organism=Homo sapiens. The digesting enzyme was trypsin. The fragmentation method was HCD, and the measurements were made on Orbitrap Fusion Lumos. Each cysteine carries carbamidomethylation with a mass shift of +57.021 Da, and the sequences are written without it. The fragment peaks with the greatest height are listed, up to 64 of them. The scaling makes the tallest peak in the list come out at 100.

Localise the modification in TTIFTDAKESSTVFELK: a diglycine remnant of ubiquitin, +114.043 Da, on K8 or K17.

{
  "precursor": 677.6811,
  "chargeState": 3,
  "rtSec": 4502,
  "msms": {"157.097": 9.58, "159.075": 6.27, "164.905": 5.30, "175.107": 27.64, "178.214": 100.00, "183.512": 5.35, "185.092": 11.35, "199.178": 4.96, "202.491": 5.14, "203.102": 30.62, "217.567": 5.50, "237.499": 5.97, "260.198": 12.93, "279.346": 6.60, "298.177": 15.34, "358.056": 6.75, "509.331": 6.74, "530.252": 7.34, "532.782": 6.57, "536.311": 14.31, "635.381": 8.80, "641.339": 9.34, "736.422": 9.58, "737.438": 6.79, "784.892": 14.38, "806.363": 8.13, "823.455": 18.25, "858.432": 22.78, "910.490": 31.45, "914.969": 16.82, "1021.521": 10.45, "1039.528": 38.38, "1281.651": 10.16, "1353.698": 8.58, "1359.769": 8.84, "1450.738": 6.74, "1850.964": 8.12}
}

The site is K8, and the peptide is written TTIFTDAK[GG]ESSTVFELK. Localization to K8 is in line with y7 at 823.455, y8 at 910.490 and y9 at 1039.528; localization to K17 is not.

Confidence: very high
Peak assignments: 260.198: y2 +LK, 536.311: y4 +FE, 635.381: y5 +V, 736.422: y6 +T, 823.455: y7 +S, 910.490: y8 +S, 1039.528: y9 +E, 1281.651: y10 +K[GG], 641.339: y10(2+), 784.892: y13(2+) +TDA, 858.432: y14(2+) +F, 914.969: y15(2+) +I, 203.102: b2 +TT, 1021.521: y9-H2O, 185.092: b2-H2O, 298.177: b3-H2O, 175.107: a2